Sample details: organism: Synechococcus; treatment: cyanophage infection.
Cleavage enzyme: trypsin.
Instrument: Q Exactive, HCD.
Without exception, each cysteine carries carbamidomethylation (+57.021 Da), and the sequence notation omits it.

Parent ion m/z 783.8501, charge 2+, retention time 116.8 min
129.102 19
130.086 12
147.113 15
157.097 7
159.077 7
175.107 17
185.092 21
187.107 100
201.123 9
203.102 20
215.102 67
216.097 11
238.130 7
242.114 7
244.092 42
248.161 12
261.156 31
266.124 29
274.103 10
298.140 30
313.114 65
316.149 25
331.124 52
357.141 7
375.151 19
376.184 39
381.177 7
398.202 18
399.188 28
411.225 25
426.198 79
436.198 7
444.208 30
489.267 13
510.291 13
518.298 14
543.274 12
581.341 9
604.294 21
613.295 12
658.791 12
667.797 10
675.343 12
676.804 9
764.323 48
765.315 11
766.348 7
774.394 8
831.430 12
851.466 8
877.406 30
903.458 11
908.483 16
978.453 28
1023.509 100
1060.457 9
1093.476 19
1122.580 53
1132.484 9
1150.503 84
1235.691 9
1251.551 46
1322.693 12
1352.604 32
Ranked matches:
- DVTTGDTLCDLNDK [almost certain, 99%]
Modified residues: only the fixed ones
Error: -1.4 ppm
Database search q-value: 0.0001
Measured neutral mass: 1565.686 Da
Annotated peaks:
  129.102 y1-H2O
  130.086 y1-NH3
  147.113 y1
  159.077 int TG
  175.107 int TT-CO
  185.092 int TT-H2O
  187.107 a2
  201.123 int VT
  203.102 int TT
  215.102 b2
  274.103 int TGD
  298.140 b3-H2O
  316.149 b3
  375.151 int TTGD
  376.184 y3
  399.188 b4-H2O
  489.267 y4
  604.294 y5
  667.797 y12-H2O++
  676.804 y12++
  764.323 y6
  877.406 y7
  978.453 y8
  1093.476 y9
  1132.484 y10-H2O
  1150.503 y10
  1251.551 y11
  1352.604 y12